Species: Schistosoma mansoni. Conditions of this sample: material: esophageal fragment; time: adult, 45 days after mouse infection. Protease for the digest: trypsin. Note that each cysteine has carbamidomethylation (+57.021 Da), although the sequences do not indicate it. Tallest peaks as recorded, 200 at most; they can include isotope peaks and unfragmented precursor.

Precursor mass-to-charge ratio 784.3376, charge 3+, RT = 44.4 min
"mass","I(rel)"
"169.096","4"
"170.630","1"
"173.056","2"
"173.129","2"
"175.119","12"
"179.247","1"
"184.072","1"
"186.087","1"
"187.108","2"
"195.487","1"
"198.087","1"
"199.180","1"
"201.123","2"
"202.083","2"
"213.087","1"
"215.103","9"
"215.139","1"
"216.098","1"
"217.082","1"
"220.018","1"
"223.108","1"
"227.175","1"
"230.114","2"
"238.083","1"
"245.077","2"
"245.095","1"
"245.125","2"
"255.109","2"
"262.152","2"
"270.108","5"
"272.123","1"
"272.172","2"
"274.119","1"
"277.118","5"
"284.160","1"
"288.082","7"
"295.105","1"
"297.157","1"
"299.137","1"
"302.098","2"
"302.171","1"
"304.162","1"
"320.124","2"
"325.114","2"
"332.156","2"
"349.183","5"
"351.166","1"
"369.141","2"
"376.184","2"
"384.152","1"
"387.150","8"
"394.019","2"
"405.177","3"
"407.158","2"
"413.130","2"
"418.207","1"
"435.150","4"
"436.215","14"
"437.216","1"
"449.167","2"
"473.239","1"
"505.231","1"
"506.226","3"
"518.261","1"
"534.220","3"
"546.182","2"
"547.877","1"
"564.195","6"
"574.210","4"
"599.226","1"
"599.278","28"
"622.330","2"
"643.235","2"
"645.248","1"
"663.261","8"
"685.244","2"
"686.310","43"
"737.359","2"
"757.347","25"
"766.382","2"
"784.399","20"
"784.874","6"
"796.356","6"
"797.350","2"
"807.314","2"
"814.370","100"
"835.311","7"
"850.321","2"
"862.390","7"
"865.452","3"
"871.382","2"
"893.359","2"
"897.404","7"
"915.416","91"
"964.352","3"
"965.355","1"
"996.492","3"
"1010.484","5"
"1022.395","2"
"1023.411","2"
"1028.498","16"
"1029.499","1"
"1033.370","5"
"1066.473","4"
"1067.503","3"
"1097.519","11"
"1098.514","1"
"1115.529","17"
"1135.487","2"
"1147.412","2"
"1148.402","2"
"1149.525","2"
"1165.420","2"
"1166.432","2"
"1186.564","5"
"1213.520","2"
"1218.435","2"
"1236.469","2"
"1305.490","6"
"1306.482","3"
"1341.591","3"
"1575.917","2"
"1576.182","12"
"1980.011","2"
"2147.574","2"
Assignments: y1 (175.119); y2 (262.152); y3 (349.183); y4 (436.215); y5 (599.278); y6 (686.310); y7 (757.347); y8 (814.370); y9 (915.416); y10 (1028.498); y11 (1115.529); y12 (1186.564); b2 (215.103); b3 (272.123); b4 (387.150); b5 (534.220); b6 (663.261); b8 (835.311); b9 (964.352); b11 (1165.420); b12 (1236.469); y2-NH3 (245.125); y3-NH3 (332.156); y4-H2O (418.207); y8-H2O (796.356); y9-H2O (897.404); y10-H2O (1010.484); y11-H2O (1097.519); b4-H2O (369.141); b6-H2O (645.248); b10-H2O (1033.370); b11-H2O (1147.412); b13-H2O (1305.490); a2 (187.108); a5 (506.226); a8 (807.314); DG internal (173.056); SL-CO internal (173.129); SN-H2O internal (184.072); NA internal (186.087); GAS-H2O internal (198.087); SL internal (201.123); SN internal (202.083); LT internal (215.139); GAS internal (216.098); ES internal (217.082); TGA internal (230.114); DE internal (245.077); FE internal (277.118); SLT-H2O internal (284.160); DGD internal (288.082); EGD internal (302.098); SLT internal (302.171); GDF internal (320.124); DGDF internal (435.150); GDFE internal (449.167); y4 13C (437.216); b9 13C (965.355); y10 13C (1029.499); y11-H2O 13C (1098.514); b11 13C (1166.432); b13-H2O 13C (1306.482)
Best hit: VDGDFEGDESNASLTGASYSSSR
Match probability: 99%
Mods: none; Precursor mass error: +3.3 ppm; Bond coverage: 19 of 22; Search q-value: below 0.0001; Source protein: LTD domain-containing protein (A0A5K4FFR4); Protein's organism: Schistosoma mansoni; Measured neutral mass: 2349.991 Da